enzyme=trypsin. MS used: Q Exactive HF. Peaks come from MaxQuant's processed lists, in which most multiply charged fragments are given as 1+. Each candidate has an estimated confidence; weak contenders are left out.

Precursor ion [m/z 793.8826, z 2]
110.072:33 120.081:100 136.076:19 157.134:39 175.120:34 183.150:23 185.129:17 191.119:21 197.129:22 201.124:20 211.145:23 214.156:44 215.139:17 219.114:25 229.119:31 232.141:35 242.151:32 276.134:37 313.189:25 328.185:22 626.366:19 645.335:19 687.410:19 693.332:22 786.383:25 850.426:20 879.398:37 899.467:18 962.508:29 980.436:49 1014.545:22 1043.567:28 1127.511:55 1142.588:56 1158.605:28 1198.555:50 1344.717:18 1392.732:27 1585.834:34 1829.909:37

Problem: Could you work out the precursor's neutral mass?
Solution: Subtract 1.00728 from the m/z and multiply the result by 2: 1585.751 Da.

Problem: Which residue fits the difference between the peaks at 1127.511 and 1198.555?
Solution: The gap comes to 71.044. The residue that fits is alanine (A), residue mass 71.037.

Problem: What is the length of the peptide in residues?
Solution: Peptide length = 16 residues.

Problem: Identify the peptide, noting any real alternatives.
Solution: FAGLAFTGEGAFADGR
Estimated probability: 99%

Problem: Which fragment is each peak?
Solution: 120.08 immonium F, 175.12 y1, 191.12 a2, 219.11 b2, 232.14 y2, 242.15 int AGL, 276.13 b3, 313.19 int AGLA, 693.33 y7, 879.40 y9, 980.44 y10, 1127.51 y11, 1198.56 y12

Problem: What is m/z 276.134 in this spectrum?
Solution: Ion b3 is the peak at m/z 276.134: the first 3 residues (FAG), charge 1+.

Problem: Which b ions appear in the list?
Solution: b2 and b3.

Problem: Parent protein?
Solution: SGNH hydrolase-type esterase domain-containing protein (SRIMR7_39445, A0ABY3ZDP0), residues 379 to 394.